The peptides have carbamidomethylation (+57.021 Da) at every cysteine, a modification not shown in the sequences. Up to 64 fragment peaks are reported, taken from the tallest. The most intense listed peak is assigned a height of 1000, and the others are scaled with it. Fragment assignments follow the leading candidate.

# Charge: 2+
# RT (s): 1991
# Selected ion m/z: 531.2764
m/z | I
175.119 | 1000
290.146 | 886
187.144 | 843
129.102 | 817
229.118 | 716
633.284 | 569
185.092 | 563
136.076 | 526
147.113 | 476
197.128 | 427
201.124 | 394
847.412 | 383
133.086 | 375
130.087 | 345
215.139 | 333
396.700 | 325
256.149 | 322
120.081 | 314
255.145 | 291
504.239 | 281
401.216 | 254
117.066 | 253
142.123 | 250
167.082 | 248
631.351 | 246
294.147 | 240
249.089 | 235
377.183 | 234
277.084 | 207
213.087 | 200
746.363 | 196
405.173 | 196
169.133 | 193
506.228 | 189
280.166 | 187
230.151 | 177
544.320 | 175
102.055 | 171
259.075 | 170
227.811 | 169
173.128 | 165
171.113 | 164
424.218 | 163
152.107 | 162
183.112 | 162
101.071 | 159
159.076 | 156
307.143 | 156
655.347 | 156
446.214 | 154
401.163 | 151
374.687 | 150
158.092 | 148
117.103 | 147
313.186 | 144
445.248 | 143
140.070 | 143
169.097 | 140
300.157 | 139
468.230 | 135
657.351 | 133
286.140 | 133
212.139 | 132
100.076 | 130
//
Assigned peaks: 102.055 -> imm(E) | 158.092 -> y1-NH3+ | 175.119 -> y1+ | 187.144 -> a2+ | 197.128 -> b2-H2O+ | 215.139 -> b2+ | 290.146 -> y2+ | 405.173 -> y3+ | 424.218 -> y7++ | 504.239 -> y4+ | 633.284 -> y5+ | 746.363 -> y6+ | 847.412 -> y7+
Possible identities:
* LTTIEVDDR [0.99]
Modified residues: none | Precursor mass error: -1.7 ppm | Share of listed intensity explained: 31% | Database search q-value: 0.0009 | Order not shown by the fragments: L1-T2

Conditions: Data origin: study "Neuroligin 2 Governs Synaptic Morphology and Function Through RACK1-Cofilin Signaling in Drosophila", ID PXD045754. Sample organism: Drosophila melanogaster. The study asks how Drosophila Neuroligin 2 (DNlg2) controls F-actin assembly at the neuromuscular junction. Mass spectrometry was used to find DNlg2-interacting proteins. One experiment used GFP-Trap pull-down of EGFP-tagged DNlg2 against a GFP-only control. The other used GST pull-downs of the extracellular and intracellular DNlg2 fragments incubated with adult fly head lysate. Recorded for this sample: extract: affinity pull-down. Cleaved with trypsin. Instrument = Q Exactive; fragmentation = HCD.